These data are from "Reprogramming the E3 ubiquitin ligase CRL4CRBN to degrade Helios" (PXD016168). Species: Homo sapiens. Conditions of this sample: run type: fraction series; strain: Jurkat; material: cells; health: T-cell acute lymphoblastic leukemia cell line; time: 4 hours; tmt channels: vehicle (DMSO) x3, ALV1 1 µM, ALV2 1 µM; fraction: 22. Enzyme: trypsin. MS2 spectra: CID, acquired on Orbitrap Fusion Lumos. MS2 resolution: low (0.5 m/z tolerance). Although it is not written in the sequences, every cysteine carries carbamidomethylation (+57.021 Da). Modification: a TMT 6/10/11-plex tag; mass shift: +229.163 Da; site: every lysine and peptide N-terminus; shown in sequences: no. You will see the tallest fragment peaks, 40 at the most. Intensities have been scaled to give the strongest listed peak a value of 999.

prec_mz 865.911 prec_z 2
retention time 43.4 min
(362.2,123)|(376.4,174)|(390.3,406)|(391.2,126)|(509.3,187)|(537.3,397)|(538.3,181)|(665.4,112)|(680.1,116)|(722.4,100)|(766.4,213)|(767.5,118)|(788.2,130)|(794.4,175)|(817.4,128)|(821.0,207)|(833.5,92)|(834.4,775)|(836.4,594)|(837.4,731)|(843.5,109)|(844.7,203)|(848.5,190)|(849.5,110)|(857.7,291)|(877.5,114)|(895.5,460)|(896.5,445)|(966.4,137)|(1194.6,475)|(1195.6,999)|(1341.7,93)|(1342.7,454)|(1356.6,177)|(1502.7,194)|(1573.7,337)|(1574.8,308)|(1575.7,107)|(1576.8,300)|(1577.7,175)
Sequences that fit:
1) CFPSDETCEK - 0.99
Chemical formula: C67[13C]8H117N15[15N]2O25S2
Calculated mass: 1729.8057 Da
Cleavages seen: 6 of 9
Protein: WD repeat-containing protein 44 (WDR44, Q5JSH3)
Position in protein: 140-149
Neutral mass: 1729.807 Da
Order taken from the database: P3-D5, C8-E9
Fragment annotation:
362.2  a1
376.4  y1
390.3  b1
391.2  b1 iso1
509.3  a2
537.3  b2
538.3  b2 iso1
665.4  y3
766.4  y4
767.5  y4 iso1
836.4  b5
877.5  y5-H2O
895.5  y5
1194.6  y8
1341.7  y9